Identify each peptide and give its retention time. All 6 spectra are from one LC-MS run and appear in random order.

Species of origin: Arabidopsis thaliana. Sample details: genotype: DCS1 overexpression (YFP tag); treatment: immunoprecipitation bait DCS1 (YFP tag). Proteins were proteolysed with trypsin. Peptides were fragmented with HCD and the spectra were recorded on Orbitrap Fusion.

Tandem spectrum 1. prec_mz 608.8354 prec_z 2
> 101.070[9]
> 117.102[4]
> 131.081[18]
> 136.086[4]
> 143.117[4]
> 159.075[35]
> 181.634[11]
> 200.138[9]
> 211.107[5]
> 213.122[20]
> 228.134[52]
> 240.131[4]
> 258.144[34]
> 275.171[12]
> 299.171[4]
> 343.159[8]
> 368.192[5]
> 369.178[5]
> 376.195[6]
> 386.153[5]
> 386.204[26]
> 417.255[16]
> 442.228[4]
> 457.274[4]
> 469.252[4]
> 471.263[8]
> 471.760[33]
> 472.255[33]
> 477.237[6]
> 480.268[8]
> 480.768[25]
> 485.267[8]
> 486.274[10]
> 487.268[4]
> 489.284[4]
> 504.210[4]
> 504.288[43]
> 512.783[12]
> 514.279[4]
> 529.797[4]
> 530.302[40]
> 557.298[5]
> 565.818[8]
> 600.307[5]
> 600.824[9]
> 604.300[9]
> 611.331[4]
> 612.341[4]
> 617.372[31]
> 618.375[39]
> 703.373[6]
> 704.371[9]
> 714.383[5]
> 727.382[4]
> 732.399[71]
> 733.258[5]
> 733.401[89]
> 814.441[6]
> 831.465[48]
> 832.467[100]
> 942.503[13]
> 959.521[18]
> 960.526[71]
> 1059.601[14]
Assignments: imm. Q 101.070, a2 131.081, b2 159.075, int VQ-CO 200.138, int VQ 228.134, b3-H2O 240.131, b3 258.144, int AVQ 299.171, int QVD 343.159, b4-H2O 368.192, b4-NH3 369.178, b4 386.204, y4 417.255, int VQVD 442.228, a5 457.274, y9-H2O++ 471.263, y9-NH3++ 471.760, y9++ 480.268, b5 485.267, y5-H2O 486.274, y5-NH3 487.268, y5 504.288, y10++ 529.797, b6 600.307, y6 617.372, y7-H2O 714.383, y7 732.399, y8-NH3 814.441, y8 831.465, y9-NH3 942.503, y9 959.521
Proposed peptide: SAVQVDISGGRK
Reliability: 0.99
Recorded at 28.1 min

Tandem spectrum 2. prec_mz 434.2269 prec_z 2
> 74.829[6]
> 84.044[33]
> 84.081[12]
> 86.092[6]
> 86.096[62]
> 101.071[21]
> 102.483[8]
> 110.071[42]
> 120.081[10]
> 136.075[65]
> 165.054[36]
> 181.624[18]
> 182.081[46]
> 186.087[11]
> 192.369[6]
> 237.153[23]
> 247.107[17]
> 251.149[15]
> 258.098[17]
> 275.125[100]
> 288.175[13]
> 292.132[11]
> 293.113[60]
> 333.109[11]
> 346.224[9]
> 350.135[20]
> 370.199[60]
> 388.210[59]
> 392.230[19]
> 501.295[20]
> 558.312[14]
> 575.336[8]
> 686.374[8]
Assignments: imm. Q-NH3 84.044, imm. L/I 86.096, imm. Q 101.071, imm. H 110.071, imm. Y 136.075, y1 182.081, int GQ 186.087, b4++ 251.149, b2 275.125, y2-H2O 292.132, y2-NH3 293.113, y3-NH3 350.135, b3-H2O 370.199, b3 388.210, b4 501.295, b5 558.312, b6 686.374
Proposed peptide: HHIIGQY
Reliability: 0.98
Recorded at 25.2 min

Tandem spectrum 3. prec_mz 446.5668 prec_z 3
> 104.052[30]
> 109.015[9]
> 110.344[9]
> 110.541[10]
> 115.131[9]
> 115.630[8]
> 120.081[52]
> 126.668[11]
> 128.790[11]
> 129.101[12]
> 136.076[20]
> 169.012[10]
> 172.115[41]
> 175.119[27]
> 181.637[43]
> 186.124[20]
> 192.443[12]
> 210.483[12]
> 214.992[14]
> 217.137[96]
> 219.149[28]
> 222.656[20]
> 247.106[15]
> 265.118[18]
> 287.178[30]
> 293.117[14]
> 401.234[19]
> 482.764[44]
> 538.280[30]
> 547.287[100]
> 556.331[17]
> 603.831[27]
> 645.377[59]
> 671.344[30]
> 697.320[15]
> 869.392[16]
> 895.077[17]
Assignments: imm. M 104.052, imm. Y 136.076, y1 175.119, a2 217.137, y3++ 222.656, y4++ 287.178, y6++ 401.234, y7++ 482.764, y8-H2O++ 538.280, y8++ 547.287, y9++ 603.831, y5-NH3 671.344
Proposed peptide: MIEYIDEIRR
Reliability: 0.99
Recorded at 65.4 min

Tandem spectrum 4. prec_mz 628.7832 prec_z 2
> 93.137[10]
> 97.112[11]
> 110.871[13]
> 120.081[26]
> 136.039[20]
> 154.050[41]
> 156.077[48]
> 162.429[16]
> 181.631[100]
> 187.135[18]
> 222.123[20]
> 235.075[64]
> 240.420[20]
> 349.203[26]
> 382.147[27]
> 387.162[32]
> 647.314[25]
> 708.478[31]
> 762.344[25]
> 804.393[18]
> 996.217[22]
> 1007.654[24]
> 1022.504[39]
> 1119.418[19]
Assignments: imm. F 120.081, y1 156.077, b2 235.075, b3 382.147, y4 387.162, y6 647.314, y7 762.344
Proposed peptide: SM(ox)FLDLFSGSH
Reliability: 0.99
Recorded at 99.7 min

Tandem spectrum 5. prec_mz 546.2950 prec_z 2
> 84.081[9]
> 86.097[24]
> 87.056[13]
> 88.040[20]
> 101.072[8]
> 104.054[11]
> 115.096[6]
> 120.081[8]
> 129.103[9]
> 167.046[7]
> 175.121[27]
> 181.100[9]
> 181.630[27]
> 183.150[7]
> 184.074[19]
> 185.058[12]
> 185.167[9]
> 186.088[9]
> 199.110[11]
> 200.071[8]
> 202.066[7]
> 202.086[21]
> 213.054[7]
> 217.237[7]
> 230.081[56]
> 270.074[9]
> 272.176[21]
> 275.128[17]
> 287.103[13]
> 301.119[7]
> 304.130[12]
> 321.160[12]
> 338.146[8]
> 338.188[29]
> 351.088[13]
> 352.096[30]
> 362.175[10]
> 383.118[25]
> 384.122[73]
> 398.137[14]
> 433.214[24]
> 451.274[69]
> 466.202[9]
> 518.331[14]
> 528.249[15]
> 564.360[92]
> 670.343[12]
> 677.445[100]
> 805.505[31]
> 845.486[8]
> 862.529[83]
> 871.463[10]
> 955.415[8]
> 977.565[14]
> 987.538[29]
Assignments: imm. L/I 86.097, a1 87.056, imm. D 88.040, imm. Q 101.072, y1 175.121, int GQ 186.088, a2 202.086, b2-NH3 213.054, b2 230.081, b3-NH3 270.074, b3 287.103, int DGQ 301.119, y2-NH3 321.160, y2 338.188, b4-NH3 398.137, y3 451.274, b5 528.249, y4 564.360, y5 677.445, y6 805.505, y7 862.529, y8 977.565
Proposed peptide: NDGQLIIYR
Reliability: 0.99
Recorded at 54.3 min

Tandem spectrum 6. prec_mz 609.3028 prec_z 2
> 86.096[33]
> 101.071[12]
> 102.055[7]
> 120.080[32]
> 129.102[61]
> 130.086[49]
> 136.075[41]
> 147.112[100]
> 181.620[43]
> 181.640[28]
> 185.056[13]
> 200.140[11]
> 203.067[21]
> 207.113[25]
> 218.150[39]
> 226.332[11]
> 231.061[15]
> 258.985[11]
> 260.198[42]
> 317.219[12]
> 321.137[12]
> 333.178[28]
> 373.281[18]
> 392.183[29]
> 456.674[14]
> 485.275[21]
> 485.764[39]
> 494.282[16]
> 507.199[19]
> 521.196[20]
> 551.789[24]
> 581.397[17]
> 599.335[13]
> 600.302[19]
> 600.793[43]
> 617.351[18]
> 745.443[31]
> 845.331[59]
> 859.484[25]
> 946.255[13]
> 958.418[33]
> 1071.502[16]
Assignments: imm. L/I 86.096, imm. Q 101.071, imm. E 102.055, y1-H2O 129.102, y1-NH3 130.086, y1 147.112, a2 203.067, b2 231.061, y2 260.198, y3 373.281, y8-H2O++ 485.275, y8-NH3++ 485.764, y8++ 494.282, y9++ 551.789, y5-H2O 599.335, parent-H2O++ 600.302, parent-NH3++ 600.793, y5 617.351, y6 745.443, b7 845.331, y7 859.484, b8 958.418, b9 1071.502
Proposed peptide: DDQNKEDILK
Reliability: 0.99
Recorded at 24.6 min